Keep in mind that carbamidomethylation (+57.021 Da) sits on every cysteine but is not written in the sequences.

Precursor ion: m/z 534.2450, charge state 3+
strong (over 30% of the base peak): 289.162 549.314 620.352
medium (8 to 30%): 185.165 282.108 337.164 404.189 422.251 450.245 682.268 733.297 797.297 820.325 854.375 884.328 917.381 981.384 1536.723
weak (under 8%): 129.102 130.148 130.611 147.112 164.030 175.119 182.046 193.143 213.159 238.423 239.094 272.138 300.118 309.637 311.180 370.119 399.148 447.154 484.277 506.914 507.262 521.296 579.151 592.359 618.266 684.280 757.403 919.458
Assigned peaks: [(175.119, "y1+ +R"), (289.162, "y2+ +N"), (404.189, "y3+ +D"), (682.268, "y5+ +M(ox)M"), (797.297, "y6+ +D"), (399.148, "y6++"), (884.328, "y7+ +S"), (981.384, "y8+ +P"), (337.164, "b4+"), (450.245, "b5+ +I"), (549.314, "b6+ +V"), (620.352, "b7+ +A"), (919.458, "b10+ +PSD"), (272.138, "y2-NH3+"), (618.266, "y5-CH4SO+"), (733.297, "y6-CH4SO+"), (820.325, "y7-CH4SO+"), (917.381, "y8-CH4SO+"), (422.251, "a5+"), (592.359, "a7+"), (185.165, "int. IV-CO"), (213.159, "int. IV"), (282.108, "int. PSD-H2O"), (300.118, "int. PSD"), (447.154, "int. PSDM(ox)")]
Leading candidate: AGAHIVAPSDM(ox)MDNR
Probability: 0.60
Other candidates: AGAHIVAPSDMM(ox)DNR - 0.40
Source protein: Delta-aminolevulinic acid dehydratase (LOC113494620, A0A7E5VKM0) | Residues: 165-179 | Organism: Trichoplusia ni

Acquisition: Species in the dataset: Spodoptera frugiperda and Trichoplusia ni. Sample details: strain: High Five; material: cells; extract: tryptic peptides, high pH reversed-phase prefractionated; method: MaxQuant Andromeda peak list, HCD FTMS. The digest was prepared with trypsin. Multiply charged fragments may be listed at their singly charged m/z, since the data were charge-deconvoluted.